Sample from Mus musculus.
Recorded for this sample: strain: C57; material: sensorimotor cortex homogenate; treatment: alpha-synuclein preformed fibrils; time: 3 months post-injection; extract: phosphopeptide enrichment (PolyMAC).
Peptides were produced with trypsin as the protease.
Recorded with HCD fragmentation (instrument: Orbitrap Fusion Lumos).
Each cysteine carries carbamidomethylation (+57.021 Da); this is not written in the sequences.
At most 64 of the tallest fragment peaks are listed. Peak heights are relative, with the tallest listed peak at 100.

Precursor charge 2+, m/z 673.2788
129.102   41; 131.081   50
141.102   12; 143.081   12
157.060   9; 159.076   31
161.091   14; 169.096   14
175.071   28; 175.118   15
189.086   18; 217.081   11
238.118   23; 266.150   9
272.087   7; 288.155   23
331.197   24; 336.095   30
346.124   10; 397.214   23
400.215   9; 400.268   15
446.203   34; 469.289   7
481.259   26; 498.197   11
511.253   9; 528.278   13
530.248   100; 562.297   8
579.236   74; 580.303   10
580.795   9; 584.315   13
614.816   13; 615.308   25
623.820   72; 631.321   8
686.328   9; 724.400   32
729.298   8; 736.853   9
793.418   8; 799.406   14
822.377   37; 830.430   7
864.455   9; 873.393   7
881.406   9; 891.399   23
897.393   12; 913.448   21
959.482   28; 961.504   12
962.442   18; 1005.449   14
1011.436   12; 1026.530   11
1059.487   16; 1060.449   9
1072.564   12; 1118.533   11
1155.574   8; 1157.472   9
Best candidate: STPAS(ph)PVQS(ph)PSK 0.95
PTMs: phosphorylation on S5 and phosphorylation on S9 | Precursor mass error: +5.0 ppm | Matched intensity: 41% | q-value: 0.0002 | Organism: Mus musculus | Measured neutral mass: 1344.543 Da
Fragment annotation:
530.248 → y10-H3PO4^2
579.236 → y10^2
129.102 → y1-H2O
822.377 → y7
446.203 → y8-H3PO4^2
724.400 → y7-H3PO4
336.095 → int(PAS(ph))
331.197 → y3
891.399 → y8-H3PO4
189.086 → b2
962.442 → y9-H3PO4
1059.487 → y10-H3PO4
161.091 → a2
528.278 → y5-H3PO4
498.197 → y4
400.215 → y4-H3PO4
1157.472 → y10